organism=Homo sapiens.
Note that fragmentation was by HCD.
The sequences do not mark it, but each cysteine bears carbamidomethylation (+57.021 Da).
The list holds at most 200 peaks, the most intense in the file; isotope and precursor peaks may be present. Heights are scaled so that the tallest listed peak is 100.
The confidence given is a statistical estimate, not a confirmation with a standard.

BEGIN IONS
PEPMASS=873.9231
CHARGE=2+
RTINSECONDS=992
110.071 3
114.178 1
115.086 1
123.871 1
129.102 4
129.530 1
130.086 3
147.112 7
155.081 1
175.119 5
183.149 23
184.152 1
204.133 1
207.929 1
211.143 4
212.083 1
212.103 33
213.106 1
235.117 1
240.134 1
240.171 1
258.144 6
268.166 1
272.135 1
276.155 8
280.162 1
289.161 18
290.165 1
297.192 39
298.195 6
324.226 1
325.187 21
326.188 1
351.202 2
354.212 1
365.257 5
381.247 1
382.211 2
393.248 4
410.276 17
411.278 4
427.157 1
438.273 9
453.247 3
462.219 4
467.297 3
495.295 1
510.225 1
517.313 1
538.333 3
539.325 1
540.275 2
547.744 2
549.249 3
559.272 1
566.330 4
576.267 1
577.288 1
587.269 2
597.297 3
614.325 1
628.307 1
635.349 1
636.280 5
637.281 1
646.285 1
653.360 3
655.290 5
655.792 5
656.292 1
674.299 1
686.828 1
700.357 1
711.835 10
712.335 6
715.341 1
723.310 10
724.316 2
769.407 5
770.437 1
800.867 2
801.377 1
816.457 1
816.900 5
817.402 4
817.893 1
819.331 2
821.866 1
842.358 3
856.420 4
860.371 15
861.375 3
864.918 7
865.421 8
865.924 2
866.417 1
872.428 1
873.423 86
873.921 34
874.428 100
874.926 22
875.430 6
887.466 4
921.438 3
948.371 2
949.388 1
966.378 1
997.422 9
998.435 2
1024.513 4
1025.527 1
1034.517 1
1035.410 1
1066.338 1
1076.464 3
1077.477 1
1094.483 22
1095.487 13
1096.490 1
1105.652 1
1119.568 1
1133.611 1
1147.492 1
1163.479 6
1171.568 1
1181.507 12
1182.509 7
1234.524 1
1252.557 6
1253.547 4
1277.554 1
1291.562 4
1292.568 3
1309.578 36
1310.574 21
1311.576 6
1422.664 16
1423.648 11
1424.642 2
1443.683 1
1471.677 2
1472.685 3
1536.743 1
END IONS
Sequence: GGPILGASPHHSSSGEEK, 99%
PTMs: none
Elemental formula: C73H115N23O27
Error: -0.9 ppm
Intensity explained: 60%
Cleavages seen: 15 of 17
Order taken from the database: G15-E16
Assigned peaks:
- 110.071: H immonium
- 129.102: y1-H2O
- 130.086: y1-NH3
- 147.112: y1
- 155.081: GP internal
- 183.149: PI-CO internal
- 184.152: PI-CO internal 13C
- 211.143: PI internal
- 212.103: b3
- 213.106: b3 13C
- 235.117: PH internal
- 258.144: y2-H2O
- 268.166: GPI internal
- 276.155: y2
- 297.192: a4
- 298.195: a4 13C
- 324.226: PIL internal
- 325.187: b4
- 326.188: b4 13C
- 381.247: GPIL internal
- 410.276: a5
- 411.278: a5 13C
- 438.273: b5
- 462.219: y4
- 467.297: a6
- 495.295: b6
- 538.333: a7
- 547.744: y10++
- 549.249: y5
- 566.330: b7
- 635.349: b8-H2O
- 636.280: y6
- 637.281: y6 13C
- 646.285: y13-H2O++
- 653.360: b8
- 655.290: y13++
- 655.792: y13++ 13C
- 656.292: y13++ 13C2
- 711.835: y14++
- 712.335: y14++ 13C
- 723.310: y7
- 724.316: y7 13C
- 800.867: b17++
- 816.900: y16++
- 817.402: y16++ 13C
- 842.358: y8-H2O
- 860.371: y8
- 861.375: y8 13C
- 864.918: precursor-H2O++
- 865.421: precursor-NH3++
- 865.924: precursor-NH3++ 13C
- 873.921: precursor++
- 887.466: b10
- 997.422: y9
- 1024.513: b11
- 1076.464: y10-H2O
- 1077.477: y10-H2O 13C
- 1094.483: y10
- 1095.487: y10 13C
- 1096.490: y10 13C2
- 1181.507: y11
- 1182.509: y11 13C
- 1234.524: y12-H2O
- 1252.557: y12
- 1291.562: y13-H2O
- 1292.568: y13-H2O 13C
- 1309.578: y13
- 1310.574: y13 13C
- 1311.576: y13 13C2
- 1422.664: y14
- 1471.677: b16
- 1472.685: b16 13C